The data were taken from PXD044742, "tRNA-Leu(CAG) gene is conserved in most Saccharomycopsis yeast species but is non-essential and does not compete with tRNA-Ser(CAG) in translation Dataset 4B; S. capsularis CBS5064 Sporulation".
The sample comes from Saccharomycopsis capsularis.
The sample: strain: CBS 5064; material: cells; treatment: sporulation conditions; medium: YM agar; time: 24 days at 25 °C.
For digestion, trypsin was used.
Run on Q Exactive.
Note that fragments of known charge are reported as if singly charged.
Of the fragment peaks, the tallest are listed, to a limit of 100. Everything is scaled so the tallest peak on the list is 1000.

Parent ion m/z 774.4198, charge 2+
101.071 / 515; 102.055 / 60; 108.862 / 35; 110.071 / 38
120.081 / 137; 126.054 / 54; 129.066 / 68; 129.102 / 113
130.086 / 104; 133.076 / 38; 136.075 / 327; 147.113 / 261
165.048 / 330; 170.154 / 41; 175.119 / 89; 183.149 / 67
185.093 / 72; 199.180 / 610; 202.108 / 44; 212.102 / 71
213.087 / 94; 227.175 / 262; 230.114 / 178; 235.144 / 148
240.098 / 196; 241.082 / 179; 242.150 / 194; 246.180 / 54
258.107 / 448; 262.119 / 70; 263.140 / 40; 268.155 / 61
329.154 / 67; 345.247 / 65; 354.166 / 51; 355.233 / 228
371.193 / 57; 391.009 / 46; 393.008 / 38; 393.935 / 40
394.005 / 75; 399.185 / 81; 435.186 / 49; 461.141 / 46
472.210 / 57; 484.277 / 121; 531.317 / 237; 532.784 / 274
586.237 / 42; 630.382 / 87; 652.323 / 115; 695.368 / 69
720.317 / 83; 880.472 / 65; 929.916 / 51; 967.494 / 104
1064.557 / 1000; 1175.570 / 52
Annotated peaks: 147.11 = y1+ +K, 246.18 = y2+ +V, 345.25 = y3+ +V, 531.32 = y5+ +GE, 630.38 = y6+ +V, 880.47 = y8+ +SY, 967.49 = y9+ +S, 1064.56 = y10+ +P, 532.78 = y10++, 227.18 = b2+ +LL, 355.23 = b3+ +Q, 484.28 = b4+ +E, 129.10 = y1-H2O+, 130.09 = y1-NH3+, 652.32 = y12-H2O++, 199.18 = a2+, 185.09 = int PS, 230.11 = int QE-CO, 235.14 = int YV-CO, 240.10 = int QE-H2O, 242.15 = int LQ, 258.11 = int QE, 263.14 = int YV, 371.19 = int LQE, 435.19 = int PSSY, 101.07 = imm. Q, 102.06 = imm. E, 136.08 = imm. Y
Best hit: LLQEPSSYVGEVVK [almost certain]
Calculated monoisotopic mass: 1546.8243 Da; Error: +0.5 ppm; Cleavages seen: 10 of 13; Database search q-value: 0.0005; Observed mass: 1546.825 Da; Residues whose order the peaks leave open: S7-Y8, G10-E11